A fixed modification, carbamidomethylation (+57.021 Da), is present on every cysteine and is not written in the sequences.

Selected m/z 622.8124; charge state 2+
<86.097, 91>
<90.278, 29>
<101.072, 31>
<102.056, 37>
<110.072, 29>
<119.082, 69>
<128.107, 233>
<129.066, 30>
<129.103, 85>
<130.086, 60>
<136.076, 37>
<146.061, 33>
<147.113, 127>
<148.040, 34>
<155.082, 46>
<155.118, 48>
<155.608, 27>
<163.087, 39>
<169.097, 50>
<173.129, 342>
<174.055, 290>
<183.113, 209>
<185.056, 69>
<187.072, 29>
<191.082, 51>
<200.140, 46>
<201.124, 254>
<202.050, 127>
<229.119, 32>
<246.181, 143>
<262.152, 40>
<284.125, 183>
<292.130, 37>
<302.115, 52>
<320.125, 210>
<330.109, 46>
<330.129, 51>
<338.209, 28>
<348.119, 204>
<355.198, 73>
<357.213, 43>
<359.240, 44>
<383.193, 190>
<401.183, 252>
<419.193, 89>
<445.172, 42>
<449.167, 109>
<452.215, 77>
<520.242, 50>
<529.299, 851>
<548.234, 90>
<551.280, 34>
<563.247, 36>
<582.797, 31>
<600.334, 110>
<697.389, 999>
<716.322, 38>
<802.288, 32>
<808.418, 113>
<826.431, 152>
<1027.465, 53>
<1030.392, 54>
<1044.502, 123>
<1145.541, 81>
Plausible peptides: {"VTW(+31.99)EPAPGEVK": "90%"}
Modified residues: dioxidation on W3
Monoisotopic mass: 1243.6085 Da
Matched intensity: 77%
Protein: Collagen alpha-1(XII) chain (COL12A1, Q99715)
Position in protein: 1105-1115
Species: Homo sapiens
Residues the ladder does not order: P7-E9
Explained peaks: imm E (102.056), y1-H2O (129.103), y1-NH3 (130.086), y1 (147.113), int PG (155.082), int PA (169.097), a2 (173.129), b2-H2O (183.113), int GE (187.072), b2 (201.124), int EV (229.119), y2 (246.181), int PGE (284.125), int TW(+31.99)-CO (292.130), int TW(+31.99)-H2O (302.115), int TW(+31.99) (320.125), int W(+31.99)E-H2O (330.109), int W(+31.99)E (348.119), y3-H2O (357.213), int PGEV (383.193), b3-H2O (401.183), b3 (419.193), int W(+31.99)EP (445.172), int TW(+31.99)E (449.167), int PAPGE (452.215), a4 (520.242), y5 (529.299), b4 (548.234), int PAPGEV (551.280), y6 (600.334), y7 (697.389), b6 (716.322), y8-H2O (808.418), y8 (826.431), y9-NH3 (1027.465), y9 (1044.502), y10 (1145.541)

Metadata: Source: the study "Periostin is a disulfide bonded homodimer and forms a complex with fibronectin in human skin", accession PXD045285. The origin of the sample is Homo sapiens. The sample: material: pulmonary fibroblasts; fraction: gel band 3; extract: silver-stained gel band, in-gel tryptic digest. Enzyme used for proteolysis: trypsin. Measured on Orbitrap Eclipse (HCD).